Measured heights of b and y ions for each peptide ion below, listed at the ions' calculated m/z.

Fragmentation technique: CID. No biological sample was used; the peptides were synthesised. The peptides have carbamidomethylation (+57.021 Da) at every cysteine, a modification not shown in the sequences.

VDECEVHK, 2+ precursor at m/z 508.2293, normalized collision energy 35
147.113 (4.6) = y1
215.103 (34.5) = b2
284.172 (17.2) = y2
336.660 (2.3) = y5 2+
344.145 (12.6) = b3
383.240 (14.9) = y3
401.182 (91.9) = y6 2+
435.177 (9.2) = b7 2+
458.695 (100.0) = y7 2+
512.283 (2.3) = y4
633.218 (11.5) = b5
672.313 (47.1) = y5
732.287 (10.3) = b6
801.356 (72.4) = y6
869.346 (44.8) = b7
916.383 (27.6) = y7

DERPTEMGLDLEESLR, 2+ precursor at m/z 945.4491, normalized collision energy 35
375.235 (2.0) = y3
401.178 (2.0) = b3
504.278 (3.0) = y4
728.321 (3.0) = b6
745.364 (1.0) = y13 2+
746.404 (18.0) = y6
823.414 (12.0) = y14 2+
861.431 (1.0) = y7
887.936 (100.0) = y15 2+
1029.467 (5.0) = b9
1031.537 (2.0) = y9
1144.494 (13.0) = b10
1162.577 (5.0) = y10
1386.621 (3.0) = b12
1489.720 (7.0) = y13
1515.663 (2.0) = b13

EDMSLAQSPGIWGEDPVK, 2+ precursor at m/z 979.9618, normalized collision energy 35
343.234 (7.0) = y3
458.261 (6.0) = y4
500.759 (2.0) = y9 2+
576.233 (8.0) = b5
644.325 (25.0) = y6
647.271 (12.0) = b6
775.329 (18.0) = b7
792.407 (2.0) = y15 2+
830.404 (36.0) = y7
857.927 (4.0) = y16 2+
862.361 (26.0) = b8
943.488 (4.0) = y8
959.414 (2.0) = b9
1000.510 (5.0) = y9
1097.563 (100.0) = y10
1129.519 (15.0) = b11
1184.595 (80.0) = y11
1312.653 (28.0) = y12
1315.599 (11.0) = b12
1383.690 (33.0) = y13
1496.774 (3.0) = y14
1501.663 (4.0) = b14
1583.806 (1.0) = y15
1616.690 (6.0) = b15
1812.811 (2.0) = b17

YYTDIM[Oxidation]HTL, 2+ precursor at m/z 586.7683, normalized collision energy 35
233.150 (1.3) = y2
327.134 (32.9) = b2
370.208 (5.3) = y3
423.705 (2.6) = y7 2+
428.182 (10.5) = b3
505.237 (3.9) = y8 2+
517.244 (11.8) = y4
521.221 (11.8) = b8 2+
543.209 (5.3) = b4
630.328 (9.2) = y5
656.293 (5.3) = b5
745.355 (18.4) = y6
803.328 (2.6) = b6
846.403 (100.0) = y7
940.387 (2.6) = b7
1009.466 (3.9) = y8

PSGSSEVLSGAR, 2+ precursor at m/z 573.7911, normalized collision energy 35
175.119 (6.0) = y1
185.092 (13.0) = b2
242.114 (7.0) = b3
246.156 (4.0) = y2
303.178 (17.0) = y3
329.146 (18.0) = b4
366.206 (3.0) = y7 2+
390.210 (50.0) = y4
409.722 (7.0) = y8 2+
416.178 (9.0) = b5
453.238 (5.0) = y9 2+
481.749 (9.0) = y10 2+
503.294 (76.0) = y5
525.265 (15.0) = y11 2+
545.220 (53.0) = b6
602.362 (59.0) = y6
644.289 (30.0) = b7
731.405 (48.0) = y7
757.373 (24.0) = b8
818.437 (55.0) = y8
844.405 (8.0) = b9
901.426 (3.0) = b10
905.469 (22.0) = y9
962.490 (100.0) = y10
972.463 (5.0) = b11
1049.522 (63.0) = y11

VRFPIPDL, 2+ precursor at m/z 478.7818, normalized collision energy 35
247.129 (1.0) = y2
256.177 (1.0) = b2
344.182 (88.0) = y3
355.721 (7.0) = b6 2+
403.245 (2.0) = b3
413.235 (4.0) = b7 2+
457.266 (1.0) = y4
554.318 (1.0) = y5
613.382 (100.0) = b5
701.387 (2.0) = y6
825.462 (6.0) = b7

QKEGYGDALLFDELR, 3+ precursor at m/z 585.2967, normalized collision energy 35
257.161 (1.0) = b2
288.203 (4.0) = y2
340.174 (7.0) = y5 2+
389.672 (2.0) = b7 2+
396.716 (14.0) = y6 2+
417.246 (8.0) = y3
425.190 (6.0) = b8 2+
443.225 (1.0) = b4
453.258 (5.0) = y7 2+
481.733 (35.0) = b9 2+
488.777 (2.0) = y8 2+
532.273 (31.0) = y4
538.275 (40.0) = b10 2+
546.290 (2.0) = y9 2+
574.801 (4.0) = y10 2+
606.288 (3.0) = b5
611.809 (16.0) = b11 2+
656.333 (2.0) = y11 2+
663.310 (2.0) = b6
669.322 (9.0) = b12 2+
679.341 (100.0) = y5
684.843 (2.0) = y12 2+
733.844 (8.0) = b13 2+
749.365 (3.0) = y13 2+
778.337 (3.0) = b7
790.386 (6.0) = b14 2+
792.425 (43.0) = y6
813.412 (2.0) = y14 2+
849.374 (6.0) = b8
905.509 (5.0) = y7
962.458 (10.0) = b9
976.546 (2.0) = y8
1075.542 (2.0) = b10

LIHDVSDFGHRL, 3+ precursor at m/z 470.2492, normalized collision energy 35
213.135 (8.2) = y3 2+
227.175 (6.6) = b2
240.134 (1.6) = b4 2+
241.645 (6.6) = y4 2+
288.203 (3.3) = y2
315.180 (54.1) = y5 2+
364.234 (9.8) = b3
372.693 (4.9) = y6 2+
390.698 (6.6) = b7 2+
416.209 (6.6) = y7 2+
425.262 (13.1) = y3
464.232 (1.6) = b8 2+
479.261 (3.3) = b4
482.283 (29.5) = y4
523.257 (19.7) = y9 2+
578.330 (3.3) = b5
591.786 (100.0) = y10 2+
629.352 (11.5) = y5
639.323 (6.6) = b11 2+
648.328 (19.7) = y11 2+
665.362 (1.6) = b6
744.379 (3.3) = y6
780.389 (23.0) = b7
831.411 (3.3) = y7
930.479 (3.3) = y8

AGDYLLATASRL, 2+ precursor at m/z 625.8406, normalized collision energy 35
288.203 (11.5) = y2
375.235 (25.0) = y3
407.156 (3.8) = b4
446.272 (28.9) = y4
504.298 (3.8) = y9 2+
520.240 (25.0) = b5
547.320 (38.5) = y5
560.293 (100.0) = b11 2+
561.811 (5.8) = y10 2+
618.357 (26.9) = y6
633.324 (13.5) = b6
704.361 (30.8) = b7
731.441 (40.4) = y7
805.409 (15.4) = b8
844.525 (11.5) = y8
876.446 (17.3) = b9
963.478 (9.6) = b10
1007.588 (3.8) = y9
1119.579 (7.7) = b11